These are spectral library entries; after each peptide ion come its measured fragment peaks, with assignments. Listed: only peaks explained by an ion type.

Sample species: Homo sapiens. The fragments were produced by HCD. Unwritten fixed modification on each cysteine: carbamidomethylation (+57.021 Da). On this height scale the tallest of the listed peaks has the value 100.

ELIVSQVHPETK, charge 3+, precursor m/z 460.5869
[110.07,19] [H immonium]
[129.10,16] [y1-H2O]
[130.09,5] [y1-NH3]
[147.11,12] [y1]
[159.11,4] [VS-CO internal]
[185.16,45] [IV-CO internal]
[187.11,10] [VS internal]
[209.14,3] [VH-CO internal]
[213.16,15] [IV internal]
[215.14,49] [a2]
[216.10,47] [SQ internal]
[225.12,16] [b2-H2O]
[227.10,3] [PE internal]
[230.15,10] [y2-H2O]
[235.12,6] [HP internal]
[237.13,4] [VH internal]
[243.13,16] [b2]
[248.16,61] [y2]
[297.15,6] [y5-H2O++]
[315.17,13] [VSQ internal]
[328.15,5] [PET internal]
[338.21,21] [b3-H2O]
[346.15,11] [HPE-H2O internal]
[359.19,5] [y3-H2O]
[364.16,3] [HPE internal]
[377.20,4] [y3]
[410.72,6] [y7-H2O++]
[411.21,12] [y7-NH3++]
[452.22,31] [SQVH internal]
[456.24,10] [y4-H2O]
[463.24,68] [y8++]
[474.25,100] [y4]
[503.77,6] [y9-H2O++]
[512.77,30] [y9++]
[593.30,30] [y5-H2O]
[611.31,31] [y5]
[710.38,39] [y6]
[821.42,11] [y7-NH3]
[838.44,4] [y7]
[925.47,20] [y8]
Match probability: 0.99

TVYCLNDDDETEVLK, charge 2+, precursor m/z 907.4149
[129.10,18] [y1-H2O]
[136.08,62] [Y immonium]
[147.11,17] [y1]
[173.13,76] [a2]
[201.12,76] [b2]
[260.20,19] [y2]
[346.18,17] [b3-H2O]
[359.26,17] [y3]
[364.19,18] [b3]
[496.22,10] [a4]
[524.22,13] [b4]
[589.36,14] [y5]
[718.39,13] [y6]
[725.82,11] [y12++]
[948.45,26] [y8]
[1063.47,38] [y9]
[1177.52,100] [y10]
[1290.61,79] [y11]
[1433.62,10] [y12-NH3]
[1450.64,38] [y12]
[1613.70,34] [y13]
Match probability: 0.99

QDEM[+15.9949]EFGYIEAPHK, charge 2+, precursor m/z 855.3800
[110.07,11] [H immonium]
[129.10,22] [y1-H2O]
[147.11,14] [y1]
[227.07,10] [b2-NH3]
[235.12,36] [PH internal]
[244.09,14] [b2]
[259.08,12] [EM[+15.9949]-H2O internal]
[266.16,12] [y2-H2O]
[277.09,24] [EM[+15.9949] internal]
[284.17,19] [y2]
[355.13,10] [b3-H2O]
[356.11,21] [b3-NH3]
[363.22,18] [y3-H2O]
[373.14,12] [b3]
[381.23,100] [y3]
[452.26,37] [y4]
[502.16,10] [b4-H2O]
[503.15,38] [b4-NH3]
[563.30,6] [y5-H2O]
[581.31,31] [y5]
[632.19,32] [b5-NH3]
[694.39,44] [y6]
[846.38,38] [p-H2O++]
[857.45,17] [y7]
[914.48,69] [y8]
[1061.55,47] [y9]
[1172.58,11] [y10-H2O]
[1190.59,25] [y10]
[1337.62,12] [y11]
Match probability: 0.99

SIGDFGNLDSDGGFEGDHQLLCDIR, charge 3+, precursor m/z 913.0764
[201.12,31] [b2]
[258.14,6] [b3]
[288.20,93] [y2]
[320.12,5] [GDF internal]
[355.16,7] [b4-H2O]
[373.17,17] [b4]
[377.15,5] [GDFG internal]
[389.15,7] [LCD internal]
[502.23,16] [b5-H2O]
[563.26,18] [y4]
[674.27,6] [b7-NH3]
[676.34,22] [y5]
[789.43,15] [y6]
[808.88,44] [y14++]
[866.39,20] [y15++]
[909.90,55] [y16++]
[917.48,17] [y7]
[958.41,18] [y17-H2O++]
[967.42,100] [y17++]
[1023.96,43] [y18++]
[1054.55,29] [y8]
[1072.46,5] [y19-NH3++]
[1080.98,28] [y19++]
[1100.49,6] [y20-H2O++]
[1109.49,92] [y20++]
[1169.56,6] [y9]
[1183.03,38] [y21++]
[1226.59,24] [y10]
[1260.05,12] [y23-H2O++]
[1260.53,10] [y23-NH3++]
[1269.06,60] [y23++]
[1355.64,6] [y11]
Match probability: 0.99

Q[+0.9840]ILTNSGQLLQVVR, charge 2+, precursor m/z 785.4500
[175.12,39] [y1]
[215.14,98] [a2]
[216.10,11] [TN internal]
[225.12,13] [b2-H2O]
[243.13,82] [b2]
[274.19,25] [y2]
[338.21,15] [b3-H2O]
[356.22,22] [b3]
[373.26,40] [y3]
[439.26,18] [b4-H2O]
[501.32,54] [y4]
[557.32,4] [y10++]
[598.84,5] [y11-H2O++]
[599.34,5] [y11-H2O++ isotope]
[599.84,6] [y11-H2O++ 2nd isotope]
[614.41,45] [y5]
[640.33,6] [b6-H2O]
[655.39,6] [y12-H2O++]
[655.88,11] [y12-NH3++]
[658.35,6] [b6]
[664.39,4] [y12++]
[727.48,45] [y6]
[825.41,4] [b8-H2O]
[843.43,5] [b8]
[855.55,21] [y7]
[912.57,83] [y8]
[999.60,78] [y9]
[1096.63,15] [y10-NH3]
[1113.64,95] [y10]
[1197.65,6] [b11]
[1214.69,100] [y11]
[1310.74,5] [y12-NH3]
[1327.77,37] [y12]
Match probability: 0.99